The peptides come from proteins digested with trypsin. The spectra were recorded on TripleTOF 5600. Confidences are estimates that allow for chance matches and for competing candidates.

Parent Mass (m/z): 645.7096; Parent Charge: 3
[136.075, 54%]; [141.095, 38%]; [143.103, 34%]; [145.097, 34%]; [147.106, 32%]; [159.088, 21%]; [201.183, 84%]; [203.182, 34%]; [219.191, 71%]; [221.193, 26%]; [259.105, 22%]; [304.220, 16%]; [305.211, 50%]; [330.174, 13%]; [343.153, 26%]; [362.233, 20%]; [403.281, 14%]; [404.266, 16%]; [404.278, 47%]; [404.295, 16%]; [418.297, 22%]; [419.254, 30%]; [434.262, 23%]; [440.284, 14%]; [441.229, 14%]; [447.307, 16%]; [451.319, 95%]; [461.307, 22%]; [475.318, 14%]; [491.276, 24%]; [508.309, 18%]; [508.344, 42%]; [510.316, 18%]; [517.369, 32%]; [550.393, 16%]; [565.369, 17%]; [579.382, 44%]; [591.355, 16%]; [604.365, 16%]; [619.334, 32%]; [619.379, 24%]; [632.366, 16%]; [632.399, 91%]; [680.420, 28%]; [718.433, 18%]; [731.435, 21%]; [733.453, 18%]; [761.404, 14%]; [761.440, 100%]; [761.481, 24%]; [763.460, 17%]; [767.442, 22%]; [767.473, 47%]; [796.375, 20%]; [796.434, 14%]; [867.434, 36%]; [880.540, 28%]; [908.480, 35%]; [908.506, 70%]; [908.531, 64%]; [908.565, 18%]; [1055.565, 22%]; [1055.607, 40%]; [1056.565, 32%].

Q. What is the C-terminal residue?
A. Residue: lysine (K).

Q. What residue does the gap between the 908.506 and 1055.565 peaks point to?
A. That is a gap of 147.059, so it matches phenylalanine (F) (residue mass 147.068).

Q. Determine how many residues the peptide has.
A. The peptide has 12 residues.

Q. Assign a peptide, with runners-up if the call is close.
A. (+304.21)-VLDEFFISTAGK(+304.21)
P(correct): 0.99

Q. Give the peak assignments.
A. 404.278: b1, 451.319: y1, 508.344: y2, 517.369: b2, 579.382: y3, 632.399: b3, 680.420: y4, 761.440: b4, 767.442: y5, 880.540: y6, 908.506: b5, 1055.565: b6

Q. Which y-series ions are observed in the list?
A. y1, y2, y3, y4, y5 and y6.